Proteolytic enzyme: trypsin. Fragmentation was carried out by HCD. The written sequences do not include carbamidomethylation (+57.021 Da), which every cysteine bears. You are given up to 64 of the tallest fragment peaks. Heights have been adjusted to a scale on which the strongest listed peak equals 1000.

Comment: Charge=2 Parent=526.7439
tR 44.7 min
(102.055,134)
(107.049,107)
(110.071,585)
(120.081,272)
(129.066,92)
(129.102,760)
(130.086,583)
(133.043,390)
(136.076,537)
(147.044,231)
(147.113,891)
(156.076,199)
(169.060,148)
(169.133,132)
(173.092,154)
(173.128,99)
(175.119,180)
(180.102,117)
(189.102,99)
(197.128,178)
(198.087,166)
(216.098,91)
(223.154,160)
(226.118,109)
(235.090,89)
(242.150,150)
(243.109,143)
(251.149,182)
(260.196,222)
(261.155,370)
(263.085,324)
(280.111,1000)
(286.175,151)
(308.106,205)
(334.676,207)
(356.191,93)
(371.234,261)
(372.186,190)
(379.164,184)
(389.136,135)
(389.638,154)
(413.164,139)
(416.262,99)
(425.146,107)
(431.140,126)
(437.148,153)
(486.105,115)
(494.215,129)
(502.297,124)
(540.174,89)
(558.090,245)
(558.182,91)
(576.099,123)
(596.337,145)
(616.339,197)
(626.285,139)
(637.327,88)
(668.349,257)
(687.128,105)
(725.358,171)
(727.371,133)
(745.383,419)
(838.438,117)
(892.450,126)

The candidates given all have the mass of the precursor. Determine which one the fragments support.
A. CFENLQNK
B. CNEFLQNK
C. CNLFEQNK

A, sequence CFENLQNK.

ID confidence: 99%
Peak assignments: 280.11 is a2, 147.11 is y1, 129.10 is y1-H2O, 130.09 is y1-NH3, 745.38 is y6, 133.04 is a1, 261.16 is y2, 120.08 is imm(F), 308.11 is b2, 616.34 is y5, 372.19 is y3-NH3, 437.15 is b3, 102.06 is imm(E), 727.37 is y6-H2O, 892.45 is y7, 502.30 is y4, 356.19 is int. NLQ